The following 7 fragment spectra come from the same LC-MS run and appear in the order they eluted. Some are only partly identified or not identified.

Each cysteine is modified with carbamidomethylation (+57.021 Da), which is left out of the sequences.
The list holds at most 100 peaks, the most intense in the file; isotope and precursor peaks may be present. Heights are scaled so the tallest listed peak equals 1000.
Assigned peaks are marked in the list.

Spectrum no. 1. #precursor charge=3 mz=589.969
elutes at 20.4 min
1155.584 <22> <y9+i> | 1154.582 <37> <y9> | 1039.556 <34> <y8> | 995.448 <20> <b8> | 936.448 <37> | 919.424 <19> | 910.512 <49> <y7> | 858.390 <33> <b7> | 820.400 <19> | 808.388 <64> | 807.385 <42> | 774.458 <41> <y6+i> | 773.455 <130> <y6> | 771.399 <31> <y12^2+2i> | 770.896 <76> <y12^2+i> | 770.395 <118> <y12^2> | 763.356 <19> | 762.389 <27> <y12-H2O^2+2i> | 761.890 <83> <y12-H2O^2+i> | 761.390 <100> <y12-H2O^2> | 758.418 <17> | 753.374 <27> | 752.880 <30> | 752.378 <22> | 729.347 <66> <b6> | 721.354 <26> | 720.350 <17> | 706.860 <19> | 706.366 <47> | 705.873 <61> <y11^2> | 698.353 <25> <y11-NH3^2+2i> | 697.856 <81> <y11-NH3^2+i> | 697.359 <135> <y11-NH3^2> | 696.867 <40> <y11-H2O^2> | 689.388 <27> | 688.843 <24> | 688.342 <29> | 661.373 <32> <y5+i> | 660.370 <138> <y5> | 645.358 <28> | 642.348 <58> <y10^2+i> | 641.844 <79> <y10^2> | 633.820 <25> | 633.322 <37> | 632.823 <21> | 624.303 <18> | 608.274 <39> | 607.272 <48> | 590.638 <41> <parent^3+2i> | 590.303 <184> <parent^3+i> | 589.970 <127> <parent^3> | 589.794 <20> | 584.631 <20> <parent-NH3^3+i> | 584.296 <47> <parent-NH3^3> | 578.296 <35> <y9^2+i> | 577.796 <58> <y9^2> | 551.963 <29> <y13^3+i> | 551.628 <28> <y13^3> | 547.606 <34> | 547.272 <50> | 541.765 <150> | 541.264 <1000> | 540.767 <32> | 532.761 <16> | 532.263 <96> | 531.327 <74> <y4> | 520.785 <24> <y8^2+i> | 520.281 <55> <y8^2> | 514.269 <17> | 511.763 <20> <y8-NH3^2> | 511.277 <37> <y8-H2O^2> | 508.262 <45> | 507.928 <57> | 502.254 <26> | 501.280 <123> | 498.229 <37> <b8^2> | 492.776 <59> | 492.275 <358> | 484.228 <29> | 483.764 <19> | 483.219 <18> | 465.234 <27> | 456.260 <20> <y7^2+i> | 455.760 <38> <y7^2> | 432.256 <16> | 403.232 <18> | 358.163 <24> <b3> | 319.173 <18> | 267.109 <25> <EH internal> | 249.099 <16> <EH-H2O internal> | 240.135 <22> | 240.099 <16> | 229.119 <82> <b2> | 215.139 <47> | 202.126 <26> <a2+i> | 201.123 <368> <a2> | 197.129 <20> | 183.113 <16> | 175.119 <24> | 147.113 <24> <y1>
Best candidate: DLEQKDEHLELRDK (firm)
Backbone bonds with an ion: 11 of 13; Taxon: Mus musculus; Neutral mass: 1766.885 Da; Order not fixed by the main ion series: L11-D13

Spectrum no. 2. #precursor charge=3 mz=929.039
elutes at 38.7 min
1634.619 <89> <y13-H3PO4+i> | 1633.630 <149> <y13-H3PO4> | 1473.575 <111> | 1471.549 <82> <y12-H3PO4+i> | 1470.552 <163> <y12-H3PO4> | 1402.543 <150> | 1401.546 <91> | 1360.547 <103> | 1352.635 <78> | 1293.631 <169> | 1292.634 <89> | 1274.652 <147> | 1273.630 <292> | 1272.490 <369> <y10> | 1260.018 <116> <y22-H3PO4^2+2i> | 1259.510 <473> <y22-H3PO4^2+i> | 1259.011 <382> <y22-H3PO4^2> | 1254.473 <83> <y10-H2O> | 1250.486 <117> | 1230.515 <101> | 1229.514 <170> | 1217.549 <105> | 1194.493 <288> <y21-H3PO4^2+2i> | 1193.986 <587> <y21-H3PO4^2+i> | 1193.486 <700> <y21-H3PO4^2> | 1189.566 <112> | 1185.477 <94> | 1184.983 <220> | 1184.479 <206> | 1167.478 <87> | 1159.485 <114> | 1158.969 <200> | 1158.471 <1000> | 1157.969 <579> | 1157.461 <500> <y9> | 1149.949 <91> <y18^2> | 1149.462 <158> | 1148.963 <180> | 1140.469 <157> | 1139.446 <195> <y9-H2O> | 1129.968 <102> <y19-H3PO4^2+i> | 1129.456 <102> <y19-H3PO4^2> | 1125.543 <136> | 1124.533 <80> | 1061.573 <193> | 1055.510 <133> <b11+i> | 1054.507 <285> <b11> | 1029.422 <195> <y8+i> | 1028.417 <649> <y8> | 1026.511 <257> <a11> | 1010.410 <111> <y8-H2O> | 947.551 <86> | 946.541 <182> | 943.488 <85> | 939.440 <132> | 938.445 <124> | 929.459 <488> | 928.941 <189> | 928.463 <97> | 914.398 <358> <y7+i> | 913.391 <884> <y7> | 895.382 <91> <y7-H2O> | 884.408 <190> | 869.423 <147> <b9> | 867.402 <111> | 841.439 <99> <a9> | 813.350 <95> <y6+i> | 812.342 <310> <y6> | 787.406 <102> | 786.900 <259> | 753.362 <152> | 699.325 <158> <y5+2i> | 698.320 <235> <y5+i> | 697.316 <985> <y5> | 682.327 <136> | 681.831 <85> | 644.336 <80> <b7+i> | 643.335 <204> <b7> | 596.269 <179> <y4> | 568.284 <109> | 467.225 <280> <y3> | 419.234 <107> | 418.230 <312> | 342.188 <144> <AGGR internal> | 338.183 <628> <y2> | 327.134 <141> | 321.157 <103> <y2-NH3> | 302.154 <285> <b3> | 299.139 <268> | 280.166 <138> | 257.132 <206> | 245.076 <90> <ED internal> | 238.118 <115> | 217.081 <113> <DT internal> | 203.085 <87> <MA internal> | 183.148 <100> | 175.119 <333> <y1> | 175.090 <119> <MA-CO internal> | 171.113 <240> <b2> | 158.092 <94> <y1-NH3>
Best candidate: GLMAGGRPEGQYS[Phospho]EDEDTDTEEYR (firm)
Backbone bonds with an ion: 16 of 23; Taxon: Mus musculus; Neutral mass: 2784.095 Da; Order not fixed by the main ion series: G1-L2, A4-G6, P8-E9, G10-Q11, Y12-E14

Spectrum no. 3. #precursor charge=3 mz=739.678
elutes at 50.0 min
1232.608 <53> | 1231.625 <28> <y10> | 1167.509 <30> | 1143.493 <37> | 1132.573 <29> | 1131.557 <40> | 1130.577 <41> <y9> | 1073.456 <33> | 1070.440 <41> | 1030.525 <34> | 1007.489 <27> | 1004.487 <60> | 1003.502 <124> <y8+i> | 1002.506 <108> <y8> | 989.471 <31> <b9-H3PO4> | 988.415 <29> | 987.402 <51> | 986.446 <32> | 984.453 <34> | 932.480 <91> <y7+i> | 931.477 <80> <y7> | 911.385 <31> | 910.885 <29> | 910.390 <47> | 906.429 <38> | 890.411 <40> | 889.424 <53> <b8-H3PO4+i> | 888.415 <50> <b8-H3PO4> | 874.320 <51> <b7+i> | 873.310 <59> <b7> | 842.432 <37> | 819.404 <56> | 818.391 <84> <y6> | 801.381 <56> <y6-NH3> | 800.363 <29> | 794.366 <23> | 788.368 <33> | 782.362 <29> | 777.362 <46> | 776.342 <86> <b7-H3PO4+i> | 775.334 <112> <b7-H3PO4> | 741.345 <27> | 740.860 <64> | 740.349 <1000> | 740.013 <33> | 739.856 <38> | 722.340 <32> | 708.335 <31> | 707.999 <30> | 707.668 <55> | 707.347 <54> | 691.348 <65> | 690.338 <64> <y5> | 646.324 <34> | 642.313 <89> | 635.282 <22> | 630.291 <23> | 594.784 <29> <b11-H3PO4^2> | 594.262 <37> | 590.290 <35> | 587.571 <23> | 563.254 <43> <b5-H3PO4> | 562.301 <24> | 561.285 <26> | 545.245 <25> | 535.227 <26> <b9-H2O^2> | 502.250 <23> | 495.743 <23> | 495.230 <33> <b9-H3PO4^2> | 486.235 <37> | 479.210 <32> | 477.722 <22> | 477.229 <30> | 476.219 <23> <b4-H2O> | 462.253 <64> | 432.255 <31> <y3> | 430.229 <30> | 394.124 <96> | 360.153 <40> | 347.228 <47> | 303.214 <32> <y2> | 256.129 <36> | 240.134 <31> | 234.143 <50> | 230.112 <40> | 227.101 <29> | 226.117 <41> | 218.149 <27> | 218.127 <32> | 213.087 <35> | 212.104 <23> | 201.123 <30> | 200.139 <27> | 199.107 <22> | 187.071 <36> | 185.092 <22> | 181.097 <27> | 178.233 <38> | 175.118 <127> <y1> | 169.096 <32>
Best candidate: RSYSS[Phospho]PDITQALQEEEKR (tentative); else RSYS[Phospho]SPDITQALQEEEKR (tentative); else RS[Phospho]YSSPDITQALQEEEKR (speculative)
Same sequence; the site is what is uncertain.
Taxon: Mus musculus; Neutral mass: 2216.012 Da

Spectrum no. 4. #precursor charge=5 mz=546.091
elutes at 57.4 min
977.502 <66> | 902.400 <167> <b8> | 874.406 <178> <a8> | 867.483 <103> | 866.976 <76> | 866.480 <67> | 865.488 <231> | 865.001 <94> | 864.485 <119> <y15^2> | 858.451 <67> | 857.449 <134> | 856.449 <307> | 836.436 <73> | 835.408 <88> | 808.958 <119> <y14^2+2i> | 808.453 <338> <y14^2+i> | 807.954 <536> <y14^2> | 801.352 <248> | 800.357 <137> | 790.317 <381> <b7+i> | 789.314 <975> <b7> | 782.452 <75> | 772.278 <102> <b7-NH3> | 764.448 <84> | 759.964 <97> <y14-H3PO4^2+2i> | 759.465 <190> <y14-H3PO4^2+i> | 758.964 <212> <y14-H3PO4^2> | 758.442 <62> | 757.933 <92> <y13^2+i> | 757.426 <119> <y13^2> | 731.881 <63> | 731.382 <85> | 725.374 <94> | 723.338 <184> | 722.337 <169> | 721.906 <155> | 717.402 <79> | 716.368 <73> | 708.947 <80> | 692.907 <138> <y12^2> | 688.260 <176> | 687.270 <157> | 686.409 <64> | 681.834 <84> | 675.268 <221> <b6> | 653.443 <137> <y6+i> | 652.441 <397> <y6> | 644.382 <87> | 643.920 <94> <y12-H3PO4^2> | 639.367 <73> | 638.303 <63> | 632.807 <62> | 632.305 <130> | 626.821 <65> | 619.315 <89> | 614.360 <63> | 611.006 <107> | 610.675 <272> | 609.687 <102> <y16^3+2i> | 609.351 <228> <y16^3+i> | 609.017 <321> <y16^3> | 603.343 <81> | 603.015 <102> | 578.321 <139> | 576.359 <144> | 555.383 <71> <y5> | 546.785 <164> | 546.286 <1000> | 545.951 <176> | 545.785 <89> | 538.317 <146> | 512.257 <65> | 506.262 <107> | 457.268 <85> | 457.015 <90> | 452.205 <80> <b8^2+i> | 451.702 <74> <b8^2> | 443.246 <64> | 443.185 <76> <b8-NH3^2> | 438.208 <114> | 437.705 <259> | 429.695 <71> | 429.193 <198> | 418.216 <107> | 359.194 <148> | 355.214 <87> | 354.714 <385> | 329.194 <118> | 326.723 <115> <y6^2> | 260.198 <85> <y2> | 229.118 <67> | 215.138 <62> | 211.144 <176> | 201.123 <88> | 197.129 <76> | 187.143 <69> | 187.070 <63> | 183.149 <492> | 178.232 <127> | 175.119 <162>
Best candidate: SSNRDDNLPLTEAVRPKT[Phospho]PPVVIK (firm)
Backbone bonds with an ion: 10 of 23; Taxon: Mus musculus; Neutral mass: 2725.419 Da; Order not fixed by the main ion series: S1-D6, A13-T18, P20-V22, I23-K24

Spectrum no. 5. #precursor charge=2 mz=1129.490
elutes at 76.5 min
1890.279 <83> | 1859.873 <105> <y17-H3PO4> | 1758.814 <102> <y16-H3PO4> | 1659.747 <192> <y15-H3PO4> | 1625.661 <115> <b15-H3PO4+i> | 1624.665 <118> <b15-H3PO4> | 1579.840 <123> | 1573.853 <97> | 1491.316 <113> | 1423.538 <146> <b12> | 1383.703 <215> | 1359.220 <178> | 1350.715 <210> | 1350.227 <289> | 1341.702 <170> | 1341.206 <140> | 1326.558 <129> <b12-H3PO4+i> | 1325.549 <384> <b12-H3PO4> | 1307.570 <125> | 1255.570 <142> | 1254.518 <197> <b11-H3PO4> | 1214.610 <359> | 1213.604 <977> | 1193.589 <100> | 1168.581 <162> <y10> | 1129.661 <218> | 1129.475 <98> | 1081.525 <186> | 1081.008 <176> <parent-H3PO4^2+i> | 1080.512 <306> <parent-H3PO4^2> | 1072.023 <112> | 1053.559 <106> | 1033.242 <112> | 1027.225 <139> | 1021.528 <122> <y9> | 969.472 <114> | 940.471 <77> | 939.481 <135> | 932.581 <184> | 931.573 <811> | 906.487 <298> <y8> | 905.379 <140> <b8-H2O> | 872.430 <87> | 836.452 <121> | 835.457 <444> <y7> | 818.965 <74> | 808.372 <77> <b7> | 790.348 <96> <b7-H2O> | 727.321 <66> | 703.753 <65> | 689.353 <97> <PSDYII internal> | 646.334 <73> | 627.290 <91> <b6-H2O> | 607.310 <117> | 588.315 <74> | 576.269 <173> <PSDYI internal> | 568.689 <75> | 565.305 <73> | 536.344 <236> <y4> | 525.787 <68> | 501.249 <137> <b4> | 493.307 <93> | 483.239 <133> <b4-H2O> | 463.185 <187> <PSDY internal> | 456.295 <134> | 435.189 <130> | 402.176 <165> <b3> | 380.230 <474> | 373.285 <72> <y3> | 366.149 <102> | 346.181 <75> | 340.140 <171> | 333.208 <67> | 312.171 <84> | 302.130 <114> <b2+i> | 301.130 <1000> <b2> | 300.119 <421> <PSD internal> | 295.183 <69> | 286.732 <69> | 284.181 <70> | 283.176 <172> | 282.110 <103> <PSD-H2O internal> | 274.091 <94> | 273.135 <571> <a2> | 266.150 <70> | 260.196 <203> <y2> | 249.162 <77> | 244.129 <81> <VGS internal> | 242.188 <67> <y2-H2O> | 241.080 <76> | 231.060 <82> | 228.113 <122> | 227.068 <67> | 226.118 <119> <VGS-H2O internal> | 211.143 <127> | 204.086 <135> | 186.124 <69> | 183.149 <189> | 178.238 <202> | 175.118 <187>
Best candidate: HYTVGSYDS[Phospho]FDAPSDYIIK (tentative); else HYTVGS[Phospho]YDSFDAPSDYIIK (tentative)
Same sequence; the site is what is uncertain.
Taxon: Mus musculus; Neutral mass: 2256.965 Da

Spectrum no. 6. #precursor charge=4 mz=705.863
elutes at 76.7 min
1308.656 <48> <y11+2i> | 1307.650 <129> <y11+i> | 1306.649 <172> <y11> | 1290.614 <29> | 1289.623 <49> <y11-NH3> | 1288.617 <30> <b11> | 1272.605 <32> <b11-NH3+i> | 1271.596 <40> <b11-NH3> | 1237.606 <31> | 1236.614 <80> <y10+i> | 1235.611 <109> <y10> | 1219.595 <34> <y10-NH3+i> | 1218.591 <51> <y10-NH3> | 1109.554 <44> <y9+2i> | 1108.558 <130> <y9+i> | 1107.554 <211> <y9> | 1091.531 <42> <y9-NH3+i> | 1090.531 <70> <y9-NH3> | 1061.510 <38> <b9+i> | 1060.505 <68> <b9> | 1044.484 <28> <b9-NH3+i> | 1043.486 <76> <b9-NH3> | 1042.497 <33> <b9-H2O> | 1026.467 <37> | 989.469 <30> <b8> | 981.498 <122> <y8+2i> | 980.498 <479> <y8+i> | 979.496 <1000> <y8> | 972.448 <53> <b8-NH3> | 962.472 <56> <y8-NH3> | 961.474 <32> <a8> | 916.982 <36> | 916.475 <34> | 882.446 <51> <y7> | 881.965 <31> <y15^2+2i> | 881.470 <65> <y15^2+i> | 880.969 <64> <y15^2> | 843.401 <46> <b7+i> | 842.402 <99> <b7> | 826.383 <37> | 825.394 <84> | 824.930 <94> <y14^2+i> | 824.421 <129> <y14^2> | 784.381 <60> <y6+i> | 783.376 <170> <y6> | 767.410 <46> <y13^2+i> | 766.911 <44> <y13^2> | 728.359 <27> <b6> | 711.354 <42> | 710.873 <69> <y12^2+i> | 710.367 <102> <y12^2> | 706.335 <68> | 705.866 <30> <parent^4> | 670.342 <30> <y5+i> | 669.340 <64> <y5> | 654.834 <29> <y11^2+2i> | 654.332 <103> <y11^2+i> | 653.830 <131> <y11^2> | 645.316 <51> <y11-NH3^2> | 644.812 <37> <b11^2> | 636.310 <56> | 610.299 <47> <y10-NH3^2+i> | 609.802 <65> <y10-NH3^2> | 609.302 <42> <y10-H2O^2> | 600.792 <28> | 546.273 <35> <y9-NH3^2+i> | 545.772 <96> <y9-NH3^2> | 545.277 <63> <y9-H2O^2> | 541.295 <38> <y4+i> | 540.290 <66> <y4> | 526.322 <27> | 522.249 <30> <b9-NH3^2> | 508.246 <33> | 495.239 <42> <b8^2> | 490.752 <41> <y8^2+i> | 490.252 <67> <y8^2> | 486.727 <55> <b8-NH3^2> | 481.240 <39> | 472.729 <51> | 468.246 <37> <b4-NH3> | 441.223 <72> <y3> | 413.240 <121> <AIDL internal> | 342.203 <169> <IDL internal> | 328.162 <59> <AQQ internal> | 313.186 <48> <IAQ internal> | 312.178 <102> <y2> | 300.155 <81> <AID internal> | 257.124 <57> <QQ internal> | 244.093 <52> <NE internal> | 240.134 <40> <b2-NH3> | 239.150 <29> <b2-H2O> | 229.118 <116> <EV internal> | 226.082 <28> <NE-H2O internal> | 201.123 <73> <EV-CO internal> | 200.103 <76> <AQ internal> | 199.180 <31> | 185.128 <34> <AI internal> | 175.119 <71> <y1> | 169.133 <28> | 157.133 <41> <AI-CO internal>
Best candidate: QKEVNENFAIDLIAQQPVNEVEHR (firm)
Backbone bonds with an ion: 18 of 23; Taxon: Mus musculus; Neutral mass: 2819.423 Da; Order not fixed by the main ion series: Q1-E6

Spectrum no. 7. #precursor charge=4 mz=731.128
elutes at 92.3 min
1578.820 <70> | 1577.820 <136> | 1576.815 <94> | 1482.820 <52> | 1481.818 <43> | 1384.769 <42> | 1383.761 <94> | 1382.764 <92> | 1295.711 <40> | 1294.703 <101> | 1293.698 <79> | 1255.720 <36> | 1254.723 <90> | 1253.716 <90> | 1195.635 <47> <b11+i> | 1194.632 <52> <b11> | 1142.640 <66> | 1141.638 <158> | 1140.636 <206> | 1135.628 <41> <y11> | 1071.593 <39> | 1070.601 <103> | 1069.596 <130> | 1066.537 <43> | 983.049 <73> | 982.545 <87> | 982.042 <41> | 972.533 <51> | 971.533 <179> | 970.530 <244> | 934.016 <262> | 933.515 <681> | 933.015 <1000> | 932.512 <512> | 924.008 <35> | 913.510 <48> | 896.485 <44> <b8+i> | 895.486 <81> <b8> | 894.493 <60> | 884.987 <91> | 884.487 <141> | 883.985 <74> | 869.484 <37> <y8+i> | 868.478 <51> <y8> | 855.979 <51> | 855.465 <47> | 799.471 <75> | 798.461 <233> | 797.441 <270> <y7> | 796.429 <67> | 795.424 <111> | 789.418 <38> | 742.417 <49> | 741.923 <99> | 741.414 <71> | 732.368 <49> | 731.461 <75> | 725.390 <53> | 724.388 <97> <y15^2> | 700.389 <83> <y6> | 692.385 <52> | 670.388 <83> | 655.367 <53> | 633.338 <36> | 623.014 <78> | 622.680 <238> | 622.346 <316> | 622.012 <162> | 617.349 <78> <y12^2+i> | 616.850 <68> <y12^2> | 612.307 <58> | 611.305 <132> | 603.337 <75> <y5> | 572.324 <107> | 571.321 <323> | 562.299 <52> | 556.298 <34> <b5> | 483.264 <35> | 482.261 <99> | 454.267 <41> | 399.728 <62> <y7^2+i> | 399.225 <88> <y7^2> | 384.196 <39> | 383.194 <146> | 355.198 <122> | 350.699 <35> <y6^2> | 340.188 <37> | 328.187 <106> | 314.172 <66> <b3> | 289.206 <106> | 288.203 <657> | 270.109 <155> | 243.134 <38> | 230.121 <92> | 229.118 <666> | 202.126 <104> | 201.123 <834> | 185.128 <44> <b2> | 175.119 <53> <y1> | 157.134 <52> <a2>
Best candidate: ALELEPLELEGS[Phospho]LAGSPPGLAPPPPPHR (fair); else ALELEPLELEGSLAGS[Phospho]PPGLAPPPPPHR (speculative)
Same sequence; the site is what is uncertain.
Taxon: Mus musculus; Neutral mass: 2920.483 Da
Another precursor seems to contribute: DIVPGDIVEIAVGDKVPADIR, 3+, precursor 731.07. Ions: 229.118 b2; 288.203 y2; 328.187 b3; 482.261 b5; 571.321 y5; 670.388 y6; 913.510 y8; 970.530 y9; 1069.596 y10; 1140.636 y11; 1253.716 y12; 1382.764 y13

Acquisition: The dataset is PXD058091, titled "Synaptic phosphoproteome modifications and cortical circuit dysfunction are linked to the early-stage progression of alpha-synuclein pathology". Organism: Mus musculus. Experimental condition: strain: C57; material: sensorimotor cortex homogenate; treatment: alpha-synuclein preformed fibrils; time: 3 months post-injection; extract: phosphopeptide enrichment (PolyMAC). The peptides come from proteins digested with trypsin. For these measurements the instrument was Orbitrap Fusion Lumos and fragmentation was done by HCD.